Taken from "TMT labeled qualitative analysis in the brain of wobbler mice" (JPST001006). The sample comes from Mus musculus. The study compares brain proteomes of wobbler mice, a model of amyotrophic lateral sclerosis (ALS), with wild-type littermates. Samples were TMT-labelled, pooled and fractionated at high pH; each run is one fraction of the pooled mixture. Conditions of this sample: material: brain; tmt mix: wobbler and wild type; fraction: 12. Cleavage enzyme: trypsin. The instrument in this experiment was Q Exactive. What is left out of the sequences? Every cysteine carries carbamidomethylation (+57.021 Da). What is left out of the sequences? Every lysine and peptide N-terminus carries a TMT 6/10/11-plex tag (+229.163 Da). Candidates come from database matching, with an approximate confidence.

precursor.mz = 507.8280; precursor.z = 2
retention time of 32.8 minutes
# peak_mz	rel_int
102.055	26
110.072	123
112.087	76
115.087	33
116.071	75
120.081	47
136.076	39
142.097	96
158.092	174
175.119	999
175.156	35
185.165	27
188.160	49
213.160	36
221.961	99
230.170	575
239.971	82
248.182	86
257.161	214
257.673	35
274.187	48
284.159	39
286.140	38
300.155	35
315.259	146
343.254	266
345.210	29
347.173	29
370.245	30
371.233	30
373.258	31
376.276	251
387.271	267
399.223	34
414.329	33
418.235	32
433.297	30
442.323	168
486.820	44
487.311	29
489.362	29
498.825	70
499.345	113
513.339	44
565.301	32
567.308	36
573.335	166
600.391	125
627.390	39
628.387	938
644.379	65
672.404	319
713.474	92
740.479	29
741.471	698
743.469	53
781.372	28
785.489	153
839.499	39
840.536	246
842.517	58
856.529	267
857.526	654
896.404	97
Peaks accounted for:
175.12	y1 +R
274.19	y2 +V
387.27	y3 +I
573.34	y5 +GE
672.40	y6 +V
343.25	b1 +L
442.32	b2 +V
499.35	b3 +G
628.39	b4 +E
741.47	b5 +I
840.54	b6 +V
158.09	y1-NH3
257.16	y2-NH3
370.25	y3-NH3
315.26	a1
414.33	a2
600.39	a4
713.47	a5
498.83	precursor-H2O²⁺
185.17	int. IV-CO
213.16	int. IV
286.14	int. VGE
300.16	int. GEI
399.22	int. VGEI
102.06	Imm-E
112.09	Imm-R-NH3
230.17	cleaved tag
Proposed peptide: LVGEIVR (fairly confident); or IVGEIVR (doubtful)
Error: -2.1 ppm; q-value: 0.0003; Observed mass: 1013.641 Da